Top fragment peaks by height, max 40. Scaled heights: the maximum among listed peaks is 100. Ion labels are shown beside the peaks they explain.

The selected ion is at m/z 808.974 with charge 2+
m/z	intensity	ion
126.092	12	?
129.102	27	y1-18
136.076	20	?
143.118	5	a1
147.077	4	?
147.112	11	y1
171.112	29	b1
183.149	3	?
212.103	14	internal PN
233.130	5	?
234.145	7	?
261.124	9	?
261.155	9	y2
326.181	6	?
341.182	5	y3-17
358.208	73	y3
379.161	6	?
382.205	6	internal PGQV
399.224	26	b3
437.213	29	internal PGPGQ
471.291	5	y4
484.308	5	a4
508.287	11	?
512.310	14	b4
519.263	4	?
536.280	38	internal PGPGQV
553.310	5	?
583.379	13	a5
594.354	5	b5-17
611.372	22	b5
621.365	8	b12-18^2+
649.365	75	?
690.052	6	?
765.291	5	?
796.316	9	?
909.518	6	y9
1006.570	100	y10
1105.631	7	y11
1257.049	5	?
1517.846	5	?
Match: (ac)-KIDIVPGPGQVIPNK
Chance of being right: 0.85
Modified residues: acetylation on the N-terminus | Explained intensity: 70% | Bond coverage: 9 of 14 | Precursor neutral mass: 1615.933 Da | Stretches of unproven order: I2-D3, G7-V11

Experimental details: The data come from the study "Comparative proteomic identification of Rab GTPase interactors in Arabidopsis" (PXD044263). The sample analysed here came from Arabidopsis thaliana. Sample details: strain: Col-0; material: roots; treatment: naphthyl acetic acid; dose: 5 µM; time: 3 days after treatment (17 days growth); medium: 0.3x Murashige and Skoog, 1% sucrose, liquid; extract: anti-GFP co-immunoprecipitation of crosslinked microsomes. Enzyme: trypsin. Recorded on Q Exactive.